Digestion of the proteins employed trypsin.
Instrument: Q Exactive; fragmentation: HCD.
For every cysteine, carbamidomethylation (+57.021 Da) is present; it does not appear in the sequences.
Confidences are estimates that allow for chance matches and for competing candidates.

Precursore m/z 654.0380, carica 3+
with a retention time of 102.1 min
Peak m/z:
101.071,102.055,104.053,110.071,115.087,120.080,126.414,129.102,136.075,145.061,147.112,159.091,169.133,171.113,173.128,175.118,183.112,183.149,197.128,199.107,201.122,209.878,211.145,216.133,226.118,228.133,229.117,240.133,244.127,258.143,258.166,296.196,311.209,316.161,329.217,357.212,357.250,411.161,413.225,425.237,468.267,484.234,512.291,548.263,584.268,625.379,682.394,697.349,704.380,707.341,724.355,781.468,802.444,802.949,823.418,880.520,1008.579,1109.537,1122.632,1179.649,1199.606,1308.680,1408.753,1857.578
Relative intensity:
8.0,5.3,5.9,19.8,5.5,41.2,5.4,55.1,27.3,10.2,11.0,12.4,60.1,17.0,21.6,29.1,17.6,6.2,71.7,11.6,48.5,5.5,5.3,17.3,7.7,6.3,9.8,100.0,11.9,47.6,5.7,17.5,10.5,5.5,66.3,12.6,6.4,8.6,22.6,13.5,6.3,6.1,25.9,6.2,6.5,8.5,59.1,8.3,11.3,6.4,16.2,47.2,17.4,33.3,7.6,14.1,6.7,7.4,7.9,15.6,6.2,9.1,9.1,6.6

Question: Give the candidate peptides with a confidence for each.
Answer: ISGVPVVEGNQVVGIVTHR
Estimated probability: 99%

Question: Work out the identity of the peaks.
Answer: 240.133 b3-H2O+, 197.128 VP internal, 329.217 a4+, 169.133 VP-CO internal, 682.394 y6+, 201.122 b2+, 258.143 b3+, 781.468 y7+, 802.949 y15++ 13C, 175.118 y1+, 512.291 y4+, 413.225 y3+, 173.128 a2+, 110.071 imm(H), 183.112 b2-H2O+, 296.196 VPV internal, 802.444 y15++, 171.113 GI internal, 1179.649 b12+, 880.520 y8+, 425.237 PVVE internal, 357.212 b4+, 244.127 SGV internal, 704.380 y13++, 145.061 SG internal, 229.117 VE internal, 1308.680 y12+, 625.379 y5+, 101.071 imm(Q), 1122.632 y10+, 226.118 SGV-H2O internal, 1008.579 y9+, 228.133 QV internal, 102.055 imm(E)

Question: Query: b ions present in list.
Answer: b2, b3, b4 and b12.

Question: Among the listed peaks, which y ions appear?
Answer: y1, y3, y4, y5, y6, y7, y8, y9, y10, y12, y13 and y15.

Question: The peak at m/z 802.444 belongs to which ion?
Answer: The peak at m/z 802.444 belongs to y15++, i.e. the last 15 residues (PVVEGNQVVGIVTHR), charge 2+.